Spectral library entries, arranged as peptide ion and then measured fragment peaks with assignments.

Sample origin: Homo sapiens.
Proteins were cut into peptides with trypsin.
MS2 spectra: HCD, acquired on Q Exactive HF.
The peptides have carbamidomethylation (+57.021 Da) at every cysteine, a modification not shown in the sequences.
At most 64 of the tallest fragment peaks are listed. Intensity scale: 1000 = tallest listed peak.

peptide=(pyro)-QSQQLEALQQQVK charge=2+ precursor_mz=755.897
110.071 [117]
111.967 [81]
112.783 [93]
120.081 [295]
129.065 [91]
129.102 [357] "y1-H2O"
130.086 [166] "y1-NH3"
136.076 [99]
147.112 [229] "y1"
161.586 [85]
177.975 [86]
197.130 [96]
201.123 [248]
207.007 [86]
240.098 [200]
246.181 [150] "y2"
257.124 [263] "internal QQ"
309.117 [544] "b3-H2O"
327.130 [484] "b3"
344.156 [342] "internal SQQ"
368.157 [91]
374.240 [180] "y3"
427.196 [101] "a4"
438.167 [143] "b4-NH3"
455.188 [1000] "b4"
485.272 [116] "y4-NH3"
502.297 [233] "y4"
568.274 [402] "b5"
613.322 [122] "y5-NH3"
626.318 [88]
630.355 [242] "y5"
697.323 [122] "b6"
710.069 [98]
743.436 [322] "y6"
814.479 [611] "y7"
815.470 [213]
871.432 [108]
926.477 [116] "y8-NH3"
943.513 [748] "y8"
989.478 [125]
1056.596 [240] "y9"
Chance of being right: 99%

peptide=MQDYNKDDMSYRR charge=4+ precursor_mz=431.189
119.049 [98]
120.081 [71]
129.102 [610]
130.086 [208]
136.076 [1000] "immonium Y"
136.087 [70]
141.103 [65]
143.082 [105]
143.118 [109]
147.045 [78]
147.112 [264]
167.055 [182]
168.055 [78]
169.097 [91]
173.129 [121]
175.119 [350] "y1"
185.165 [153]
201.124 [114]
208.953 [886]
210.950 [641]
216.099 [71]
221.103 [65]
226.118 [112]
240.134 [76]
249.098 [85]
251.102 [139]
260.196 [98]
272.172 [361]
318.922 [83]
320.919 [229]
342.018 [70]
344.976 [199]
356.682 [371] "y5(2+)"
359.028 [276]
360.030 [913]
361.025 [584]
370.883 [89]
375.132 [67] "b3"
414.190 [218] "y6(2+)"
414.698 [73]
415.035 [146]
454.223 [75]
471.705 [192] "y7(2+)"
487.335 [157]
490.297 [111]
503.752 [105]
504.263 [64]
518.913 [65]
519.553 [103]
524.902 [82]
525.231 [239]
535.755 [99] "y8(2+)"
561.272 [146]
564.283 [74] "y4-NH3"
579.215 [129]
584.263 [132] "y9-NH3(2+)"
592.778 [76] "y9(2+)"
593.273 [123]
619.345 [229]
647.333 [151]
670.323 [117]
695.341 [66] "y5-NH3"
718.406 [121]
733.312 [65]
Chance of being right: 99%

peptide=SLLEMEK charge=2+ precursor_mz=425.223
60.045 [48] "a1"
60.056 [16]
70.066 [96]
72.081 [116]
74.060 [16]
83.821 [18]
84.045 [42] "immonium E-H2O"
84.081 [139] "immonium K-NH3"
86.097 [539] "immonium L/I"
87.056 [74]
88.040 [28]
101.071 [28]
102.055 [44] "immonium E"
104.053 [30] "immonium M"
110.071 [29]
120.081 [43]
122.397 [17]
128.107 [25]
129.102 [163] "y1-H2O"
130.086 [57] "y1-NH3"
136.076 [32]
145.097 [22]
147.112 [98] "y1"
173.128 [1000] "a2"
175.119 [24]
199.181 [28]
201.123 [177] "b2"
208.131 [71]
215.081 [33]
215.101 [32]
215.140 [37] "internal LE-CO"
233.094 [33] "internal EM-CO"
239.089 [24]
240.134 [26]
241.534 [18]
243.134 [125] "internal LE"
258.145 [67] "y2-H2O"
261.091 [46] "internal EM"
276.154 [104] "y2"
281.138 [30]
374.173 [36] "internal LEM"
407.195 [157] "y3"
518.227 [34] "y4-H2O"
536.237 [58] "y4"
649.321 [239] "y5"
Chance of being right: 99%